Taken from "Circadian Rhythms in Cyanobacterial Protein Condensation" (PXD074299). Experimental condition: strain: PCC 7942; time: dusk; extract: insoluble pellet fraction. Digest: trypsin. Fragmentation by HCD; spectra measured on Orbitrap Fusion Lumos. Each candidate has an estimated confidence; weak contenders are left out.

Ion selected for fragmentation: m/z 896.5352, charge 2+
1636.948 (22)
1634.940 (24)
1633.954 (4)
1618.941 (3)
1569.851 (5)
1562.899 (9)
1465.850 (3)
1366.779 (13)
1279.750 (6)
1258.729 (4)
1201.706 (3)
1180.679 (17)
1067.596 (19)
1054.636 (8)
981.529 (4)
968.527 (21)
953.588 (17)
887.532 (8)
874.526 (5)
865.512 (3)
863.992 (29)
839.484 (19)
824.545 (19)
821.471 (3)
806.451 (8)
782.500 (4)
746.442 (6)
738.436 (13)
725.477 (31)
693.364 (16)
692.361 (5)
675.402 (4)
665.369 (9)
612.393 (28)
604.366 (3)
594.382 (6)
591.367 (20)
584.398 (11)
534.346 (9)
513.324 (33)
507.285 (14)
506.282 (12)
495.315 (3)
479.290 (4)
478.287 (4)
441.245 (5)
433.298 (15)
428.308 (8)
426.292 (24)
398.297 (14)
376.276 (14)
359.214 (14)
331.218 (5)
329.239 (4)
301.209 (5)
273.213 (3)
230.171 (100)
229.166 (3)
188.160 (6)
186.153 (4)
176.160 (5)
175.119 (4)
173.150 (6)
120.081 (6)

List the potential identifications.
(tmt)-PVSVLVETFGTGK(tmt)
Estimated confidence: 99%

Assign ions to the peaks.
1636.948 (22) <?>
1634.940 (24) <?>
1633.954 (4) <?>
1618.941 (3) <?>
1569.851 (5) <?>
1562.899 (9) <?>
1465.850 (3) <y12+>
1366.779 (13) <y11+>
1279.750 (6) <y10+>
1258.729 (4) <b10+>
1201.706 (3) <b9+>
1180.679 (17) <y9+>
1067.596 (19) <y8+>
1054.636 (8) <b8+>
981.529 (4) <?>
968.527 (21) <y7+>
953.588 (17) <b7+>
887.532 (8) <precursor-H2O++>
874.526 (5) <?>
865.512 (3) <?>
863.992 (29) <?>
839.484 (19) <y6+>
824.545 (19) <b6+>
821.471 (3) <y6-H2O+>
806.451 (8) <?>
782.500 (4) <?>
746.442 (6) <?>
738.436 (13) <y5+>
725.477 (31) <b5+>
693.364 (16) <?>
692.361 (5) <?>
675.402 (4) <?>
665.369 (9) <?>
612.393 (28) <b4+>
604.366 (3) <?>
594.382 (6) <b4-H2O+>
591.367 (20) <y4+>
584.398 (11) <a4+>
534.346 (9) <y3+>
513.324 (33) <b3+>
507.285 (14) <?>
506.282 (12) <?>
495.315 (3) <b3-H2O+>
479.290 (4) <?>
478.287 (4) <?>
441.245 (5) <?>
433.298 (15) <y2+>
428.308 (8) <?>
426.292 (24) <b2+>
398.297 (14) <a2+>
376.276 (14) <y1+>
359.214 (14) <?>
331.218 (5) <?>
329.239 (4) <?>
301.209 (5) <?>
273.213 (3) <?>
230.171 (100) <intact tag>
229.166 (3) <?>
188.160 (6) <?>
186.153 (4) <?>
176.160 (5) <?>
175.119 (4) <?>
173.150 (6) <?>
120.081 (6) <imm(F)>

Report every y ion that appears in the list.
y1, y2, y3, y4, y5, y6, y7, y8, y9, y10, y11 and y12.